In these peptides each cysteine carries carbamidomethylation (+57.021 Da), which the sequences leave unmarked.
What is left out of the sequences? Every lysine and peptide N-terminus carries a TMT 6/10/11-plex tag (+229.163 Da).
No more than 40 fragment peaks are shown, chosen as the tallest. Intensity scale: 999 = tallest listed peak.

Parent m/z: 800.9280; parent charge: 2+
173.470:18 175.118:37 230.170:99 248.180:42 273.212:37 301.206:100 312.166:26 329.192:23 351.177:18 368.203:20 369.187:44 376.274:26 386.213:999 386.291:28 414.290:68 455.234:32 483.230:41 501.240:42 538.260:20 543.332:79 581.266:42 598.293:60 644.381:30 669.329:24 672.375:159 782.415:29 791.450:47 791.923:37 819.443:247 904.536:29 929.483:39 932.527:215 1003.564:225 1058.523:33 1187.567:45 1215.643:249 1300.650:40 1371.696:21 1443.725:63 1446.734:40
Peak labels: 175.12 (y_1); 230.17 (tag ion); 273.21 (a_1); 301.21 (b_1); 312.17 (y_3-17); 329.19 (y_3); 368.20 (y_4-18); 369.19 (y_4-17); 386.21 (y_4); 386.29 (a_2); 414.29 (b_2); 501.24 (y_5); 543.33 (b_3); 581.27 (y_6-17); 598.29 (y_6); 644.38 (a_4); 669.33 (y_7); 672.38 (b_4); 782.42 (y_8); 791.45 (a_5); 791.92 (prec-18(2+)); 819.44 (b_5); 904.54 (a_6); 929.48 (y_9); 932.53 (b_6); 1003.56 (b_7); 1058.52 (y_10); 1187.57 (y_11); 1215.64 (b_9); 1300.65 (y_12)
Candidate: AIEEFIAPN[+0.9840]GPGR
Match confidence: confident, 99%
Modifications: deamidation on N9
Formula: C69[13C]4H114N17[15N]O22
Monoisotopic mass: 1599.8460 Da
Share of listed intensity explained: 91%
Cleavages seen: 11 of 12
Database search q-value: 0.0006
From protein: Carnitine O-acetyltransferase, mitochondrial (CTHT_0034140, G0S646)
Position in protein: 66-78
Protein's organism: Chaetomium thermophilum

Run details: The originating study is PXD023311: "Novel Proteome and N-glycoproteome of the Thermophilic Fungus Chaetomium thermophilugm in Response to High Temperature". The sample derives from Thermochaetoides thermophila. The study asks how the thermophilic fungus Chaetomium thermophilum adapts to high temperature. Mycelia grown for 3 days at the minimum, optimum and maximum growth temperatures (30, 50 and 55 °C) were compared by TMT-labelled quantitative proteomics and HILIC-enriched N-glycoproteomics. Experimental condition: strain: CGMCC 3.17990; material: mycelium; medium: CCM medium; time: 3 days growth; temperature: 30, 50 and 55 °C mixed in one TMT set; fraction: 10. Digestion was done with trypsin. These are HCD spectra acquired on Q Exactive Plus.